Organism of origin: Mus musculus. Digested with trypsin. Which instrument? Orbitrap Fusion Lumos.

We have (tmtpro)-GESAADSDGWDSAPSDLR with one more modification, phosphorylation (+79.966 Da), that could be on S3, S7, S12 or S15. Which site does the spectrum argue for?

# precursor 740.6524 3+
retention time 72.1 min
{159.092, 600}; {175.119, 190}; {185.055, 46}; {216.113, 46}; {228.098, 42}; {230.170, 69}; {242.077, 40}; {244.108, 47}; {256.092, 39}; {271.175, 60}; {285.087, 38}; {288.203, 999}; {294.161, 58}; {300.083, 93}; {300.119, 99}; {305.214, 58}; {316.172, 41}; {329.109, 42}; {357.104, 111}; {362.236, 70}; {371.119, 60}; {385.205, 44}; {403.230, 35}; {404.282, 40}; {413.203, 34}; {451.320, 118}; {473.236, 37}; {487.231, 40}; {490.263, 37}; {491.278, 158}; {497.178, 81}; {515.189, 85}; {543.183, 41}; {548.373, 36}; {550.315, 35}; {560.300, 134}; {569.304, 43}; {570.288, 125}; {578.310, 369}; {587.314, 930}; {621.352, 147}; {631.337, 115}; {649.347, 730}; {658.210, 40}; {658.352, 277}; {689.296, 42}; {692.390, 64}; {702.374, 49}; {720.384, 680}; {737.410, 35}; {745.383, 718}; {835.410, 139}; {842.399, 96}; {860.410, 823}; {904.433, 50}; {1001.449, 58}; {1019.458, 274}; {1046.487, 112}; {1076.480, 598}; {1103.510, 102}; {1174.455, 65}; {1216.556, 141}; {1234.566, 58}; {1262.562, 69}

Position of the modification: S7. Written out: (tmtpro)-GESAADS(ph)DGWDSAPSDLR. b3+ at 578.310, b4+ at 649.347 and b5+ at 720.384: consistent with S7, not with S3. Supporting ion data: y7+ at 745.383, y8+ at 860.410 and y9+ at 1046.487. Fit: S7, not S12. Ion evidence (y5+ at 587.314, y7+ at 745.383 and y8+ at 860.410) fits S7, not S15.

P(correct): 99%
Interpreted peaks:
m/z 175.119: y1+
m/z 288.203: y2+
m/z 403.230: y3+
m/z 490.263: y4+
m/z 587.314: y5+
m/z 294.161: y5++
m/z 658.352: y6+
m/z 745.383: y7+
m/z 860.410: y8+
m/z 1046.487: y9+
m/z 1103.510: y10+
m/z 362.236: b1+
m/z 491.278: b2+
m/z 578.310: b3+
m/z 649.347: b4+
m/z 720.384: b5+
m/z 835.410: b6+
m/z 1174.455: b9+
m/z 271.175: y2-NH3+
m/z 473.236: y4-NH3+
m/z 569.304: y5-H2O+
m/z 570.288: y5-NH3+
m/z 842.399: y8-H2O+
m/z 560.300: b3-H2O+
m/z 631.337: b4-H2O+
m/z 702.374: b5-H2O+
m/z 904.433: b7-H3PO4+
m/z 1019.458: b8-H3PO4+
m/z 1076.480: b9-H3PO4+
m/z 1262.562: b10-H3PO4+
m/z 550.315: a3+
m/z 621.352: a4+
m/z 692.390: a5+
m/z 216.113: int(GW-CO)
m/z 244.108: int(GW)
m/z 300.119: int(PSD)
m/z 413.203: int(PSDL)
m/z 159.092: W immonium
m/z 305.214: cleaved tag